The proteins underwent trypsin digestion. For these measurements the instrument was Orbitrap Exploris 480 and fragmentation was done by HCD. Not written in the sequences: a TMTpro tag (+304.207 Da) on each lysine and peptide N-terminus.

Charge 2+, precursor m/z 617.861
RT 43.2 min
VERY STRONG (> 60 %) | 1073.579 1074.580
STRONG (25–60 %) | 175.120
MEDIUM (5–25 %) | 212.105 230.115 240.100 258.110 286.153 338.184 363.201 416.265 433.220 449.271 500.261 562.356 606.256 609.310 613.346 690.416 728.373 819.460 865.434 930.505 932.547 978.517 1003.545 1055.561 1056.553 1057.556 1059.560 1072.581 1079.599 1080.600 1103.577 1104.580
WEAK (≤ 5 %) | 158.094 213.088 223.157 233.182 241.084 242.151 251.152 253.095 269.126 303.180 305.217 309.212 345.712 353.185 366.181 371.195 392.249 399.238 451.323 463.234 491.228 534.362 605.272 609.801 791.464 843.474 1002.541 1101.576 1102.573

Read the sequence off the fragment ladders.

The 2+ precursor at m/z 617.861 corresponds to a neutral mass of 1233.707 Da.

y-ion ladder, read starting at the C-terminus, from H2O plus a proton (19.018):
y1 175.120: +156.102 = R
y2 303.180: +128.060 = Q
y3 416.265: +113.085 = L/I
y 843.474: +427.209 = a stretch of undetermined residues
Final y -> MH+: 391.24 = S with the terminal +304.21

b series | from N-terminus | start H+ (1.007):
b1 392.249: +391.242 = S with the terminal +304.21
b2 449.271: +57.022 = G
b3 562.356: +113.085 = L/I
b4 690.416: +128.060 = Q
b5 819.460: +129.044 = E
b6 932.547: +113.087 = L/I
What remains between the final b ion and the whole peptide (MH+, less water)? 284.16 = a gap (could be Q + R, in either order)

Sequence matched: SGIQELQR (theoretical mass 1233.700 Da). Caveat: nothing in these steps tells L from I.

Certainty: confident
Peak identities: 175.12 (y1); 303.18 (y2); 416.27 (y3); 843.47 (y7); 392.25 (b1); 449.27 (b2); 562.36 (b3); 690.42 (b4); 819.46 (b5); 932.55 (b6); 158.09 (y1-NH3); 286.15 (y2-NH3); 399.24 (y3-NH3); 534.36 (a3); 791.46 (a5); 353.19 (internal IQE-H2O); 371.20 (internal IQE); 305.22 (cleaved tag)